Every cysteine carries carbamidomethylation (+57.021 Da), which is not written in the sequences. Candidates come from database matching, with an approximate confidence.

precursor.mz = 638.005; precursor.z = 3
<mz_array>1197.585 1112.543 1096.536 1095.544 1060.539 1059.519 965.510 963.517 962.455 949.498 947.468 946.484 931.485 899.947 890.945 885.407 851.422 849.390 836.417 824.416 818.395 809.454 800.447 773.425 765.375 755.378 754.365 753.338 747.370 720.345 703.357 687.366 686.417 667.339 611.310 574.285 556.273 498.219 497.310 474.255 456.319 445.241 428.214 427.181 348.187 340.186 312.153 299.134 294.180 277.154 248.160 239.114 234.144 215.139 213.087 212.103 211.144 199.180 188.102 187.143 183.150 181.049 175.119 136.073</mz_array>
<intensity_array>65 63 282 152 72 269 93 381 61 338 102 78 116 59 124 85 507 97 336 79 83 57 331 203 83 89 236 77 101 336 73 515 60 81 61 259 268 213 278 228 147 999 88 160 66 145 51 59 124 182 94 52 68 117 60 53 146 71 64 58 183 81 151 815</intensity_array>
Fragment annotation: [(234.144, "y2"), (348.187, "y3"), (445.241, "y4"), (574.285, "y5"), (687.366, "y6"), (800.447, "y7"), (963.517, "y8"), (765.375, "b7"), (836.417, "b8"), (949.498, "b9"), (1112.543, "b10"), (428.214, "y4-NH3"), (556.273, "y5-H2O"), (946.484, "y8-NH3"), (747.370, "b7-H2O"), (818.395, "b8-H2O"), (931.485, "b9-H2O"), (1095.544, "b10-NH3"), (183.150, "int PI-CO"), (211.144, "int PI"), (212.103, "int PN"), (213.087, "int PD"), (277.154, "int IY"), (299.134, "int PNS"), (312.153, "int PDV"), (340.186, "int IEP"), (427.181, "int PDVD"), (498.219, "int PDVDA"), (136.073, "imm(Y)")]
Best hit: QPIPDVDAIYLIEPNSK (near certain, 99%)
Chemical formula: C87H138N20O28
Monoisotopic mass: 1910.9989 Da
Intensity explained: 58%
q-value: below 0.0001
Species: Sordaria macrospora

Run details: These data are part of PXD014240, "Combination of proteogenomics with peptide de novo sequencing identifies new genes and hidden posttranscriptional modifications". The biological source of the sample is Sordaria macrospora. Sample conditions: strain: R19027 (wild type); genotype: wild type; genome: PRJNA391581; material: mycelium; time: 7 days; medium: BMM liquid medium; method: trypsin digestion, pH 8. Enzyme used for proteolysis: trypsin.